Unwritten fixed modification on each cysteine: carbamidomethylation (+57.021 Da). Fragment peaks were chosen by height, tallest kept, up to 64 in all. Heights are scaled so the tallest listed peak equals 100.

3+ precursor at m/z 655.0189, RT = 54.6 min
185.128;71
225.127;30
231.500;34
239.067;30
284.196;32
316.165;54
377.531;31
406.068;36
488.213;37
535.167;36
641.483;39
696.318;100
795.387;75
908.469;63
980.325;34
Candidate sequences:
* ALVPFAVEEVLVAEYGEK [0.90]
Modified residues: none
Molecular formula: C92H143N19O28
Monoisotopic mass: 1962.0350 Da
Error: -0.1 ppm
Matched intensity: 56%
Cleavages seen: 5 of 17
Protein: LicD/FKTN/FKRP nucleotidyltransferase domain-containing protein (CTHT_0013750, G0S1I8)
Position in protein: 402-419
Species: Chaetomium thermophilum
Order not shown by the fragments: A1-L2, P4-V10, A13-K18
Explained peaks: 185.128 b2, 284.196 b3, 316.165 internal-PFA, 696.318 y6, 795.387 y7, 908.469 y8

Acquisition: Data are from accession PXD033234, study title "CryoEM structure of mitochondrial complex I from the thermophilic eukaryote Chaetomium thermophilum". The sample derives from Thermochaetoides thermophila. Sample conditions: material: purified mitochondrial complex I. Digestion of the proteins employed trypsin. Fragment spectra were generated by HCD and measured on Orbitrap Fusion Lumos.